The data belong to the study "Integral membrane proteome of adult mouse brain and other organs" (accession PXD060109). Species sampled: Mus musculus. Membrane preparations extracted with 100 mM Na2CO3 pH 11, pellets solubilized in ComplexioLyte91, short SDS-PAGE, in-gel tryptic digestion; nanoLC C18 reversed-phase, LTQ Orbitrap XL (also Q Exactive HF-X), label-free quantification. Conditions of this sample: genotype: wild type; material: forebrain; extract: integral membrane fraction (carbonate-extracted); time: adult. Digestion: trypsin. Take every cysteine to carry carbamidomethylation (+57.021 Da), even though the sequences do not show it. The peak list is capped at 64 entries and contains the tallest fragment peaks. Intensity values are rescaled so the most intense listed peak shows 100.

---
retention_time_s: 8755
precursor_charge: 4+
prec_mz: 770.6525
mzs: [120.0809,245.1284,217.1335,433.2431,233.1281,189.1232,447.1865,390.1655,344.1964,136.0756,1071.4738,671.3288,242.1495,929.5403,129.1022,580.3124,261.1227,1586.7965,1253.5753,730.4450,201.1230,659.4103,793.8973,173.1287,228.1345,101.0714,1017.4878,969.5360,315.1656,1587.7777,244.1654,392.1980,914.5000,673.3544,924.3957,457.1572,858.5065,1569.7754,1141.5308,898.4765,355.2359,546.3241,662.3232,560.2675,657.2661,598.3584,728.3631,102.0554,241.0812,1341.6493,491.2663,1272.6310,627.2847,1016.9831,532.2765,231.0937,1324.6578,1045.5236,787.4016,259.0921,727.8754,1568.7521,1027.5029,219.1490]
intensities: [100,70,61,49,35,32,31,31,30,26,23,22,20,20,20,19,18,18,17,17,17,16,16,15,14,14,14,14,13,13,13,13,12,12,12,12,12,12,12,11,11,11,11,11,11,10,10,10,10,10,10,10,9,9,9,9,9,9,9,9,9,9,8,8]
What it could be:
1. EEDTSLKLENLSLNPYEGLLLQFPFVA	90%
PTMs: none
Elemental formula: C142H219N31O45
Calculated monoisotopic mass: 3078.5801 Da
Mass error: +0.2 ppm
Explained intensity: 51%
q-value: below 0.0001
Protein: Amino acid transporter heavy chain SLC3A2 (Slc3a2, P10852)
Residues: 500-526
Taxon: Mus musculus
Measured neutral mass: 3078.581 Da
Matched peaks: {"120.0809": "F immonium", "433.2431": "y4", "189.1232": "y2", "447.1865": "PYEG internal", "390.1655": "PYE internal", "344.1964": "PFV internal", "136.0756": "Y immonium", "671.3288": "b12-H2O++", "580.3124": "y5", "1586.7965": "b14", "793.8973": "b14++", "101.0714": "Q immonium", "1017.4878": "b18++ M+1", "315.1656": "NLS internal", "392.1980": "FPF internal", "673.3544": "PYEGLL internal", "457.1572": "b4-H2O", "1569.7754": "b14-NH3", "1141.5308": "b10-H2O", "355.2359": "LLQ internal", "560.2675": "PYEGL internal", "657.2661": "b6-H2O", "728.3631": "b13-NH3++", "102.0554": "a1", "241.0812": "b2-H2O", "1341.6493": "b12-H2O", "491.2663": "FPFV internal", "1272.6310": "b11", "1016.9831": "b18++", "259.0921": "b2", "727.8754": "b13-H2O++"}